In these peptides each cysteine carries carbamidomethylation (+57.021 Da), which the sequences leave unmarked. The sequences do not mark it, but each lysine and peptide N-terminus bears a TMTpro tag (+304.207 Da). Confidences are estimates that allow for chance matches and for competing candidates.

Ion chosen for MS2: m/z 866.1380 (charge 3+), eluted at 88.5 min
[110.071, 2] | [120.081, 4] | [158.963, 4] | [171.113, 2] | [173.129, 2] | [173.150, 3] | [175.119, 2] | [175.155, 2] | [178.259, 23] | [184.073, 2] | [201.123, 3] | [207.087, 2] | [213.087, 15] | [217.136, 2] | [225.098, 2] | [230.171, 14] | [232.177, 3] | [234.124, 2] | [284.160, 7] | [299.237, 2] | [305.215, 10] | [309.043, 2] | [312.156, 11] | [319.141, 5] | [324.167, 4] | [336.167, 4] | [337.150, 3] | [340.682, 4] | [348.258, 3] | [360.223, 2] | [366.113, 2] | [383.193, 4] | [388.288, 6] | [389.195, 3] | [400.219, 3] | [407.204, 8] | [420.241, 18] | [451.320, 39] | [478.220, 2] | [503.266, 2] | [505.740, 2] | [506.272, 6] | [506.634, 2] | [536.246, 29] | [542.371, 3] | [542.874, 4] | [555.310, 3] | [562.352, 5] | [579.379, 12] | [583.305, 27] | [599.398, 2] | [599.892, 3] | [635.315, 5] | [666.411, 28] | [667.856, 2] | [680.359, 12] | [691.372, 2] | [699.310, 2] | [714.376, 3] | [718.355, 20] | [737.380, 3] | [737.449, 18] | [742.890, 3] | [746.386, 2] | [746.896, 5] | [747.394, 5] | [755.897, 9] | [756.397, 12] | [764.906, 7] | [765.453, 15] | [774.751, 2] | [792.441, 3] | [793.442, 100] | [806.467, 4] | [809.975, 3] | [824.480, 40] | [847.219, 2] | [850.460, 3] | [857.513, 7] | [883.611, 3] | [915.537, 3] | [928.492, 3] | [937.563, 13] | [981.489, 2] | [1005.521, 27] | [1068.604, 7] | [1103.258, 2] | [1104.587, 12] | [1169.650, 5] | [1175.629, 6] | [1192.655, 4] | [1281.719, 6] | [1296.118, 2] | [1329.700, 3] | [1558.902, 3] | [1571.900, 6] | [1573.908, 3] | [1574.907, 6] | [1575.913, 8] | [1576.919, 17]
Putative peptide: DYPLPDVAH(+15.99)VTMLSASQK (prob. 0.98)
Molecular formula: C103[13C]14H188N24[15N]4O35S | Error: +2.2 ppm | Matched intensity: 63% | Bond coverage: 15 of 17 | Protein match: Cytochrome c oxidase subunit 4 isoform 1, mitochondrial (Cox4i1, P19783) | Observed mass: 2595.392 Da
Annotated peaks: 110.071 = immonium H; 171.113 = internal VA; 173.129 = internal VT-28; 201.123 = internal VT; 213.087 = internal PD; 225.098 = internal AH(+15.99); 305.215 = tag ion; 312.156 = internal PDV; 324.167 = internal VAH(+15.99); 360.223 = y4-18^2; 383.193 = internal PDVA; 420.241 = b1; 451.320 = y1; 536.246 = internal PDVAH(+15.99); 555.310 = a2; 562.352 = y2-17; 579.379 = y2; 583.305 = b2; 635.315 = internal PDVAH(+15.99)V; 666.411 = y3; 680.359 = b3; 714.376 = b10^2; 737.449 = y4; 755.897 = b11-18^2; 756.397 = b11-18^2 isotope; 764.906 = b11^2; 793.442 = b4; 806.467 = y5-18; 824.480 = y5; 937.563 = y6; 1005.521 = b6; 1068.604 = y7; 1104.587 = b7; 1169.650 = y8; 1175.629 = b8

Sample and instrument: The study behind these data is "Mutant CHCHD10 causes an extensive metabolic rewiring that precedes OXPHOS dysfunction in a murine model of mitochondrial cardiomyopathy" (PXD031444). organism=Mus musculus. Recorded for this sample: material: heart. Digest: trypsin. The peptide ions were fragmented by HCD; the mass spectrometer was Orbitrap Fusion Lumos.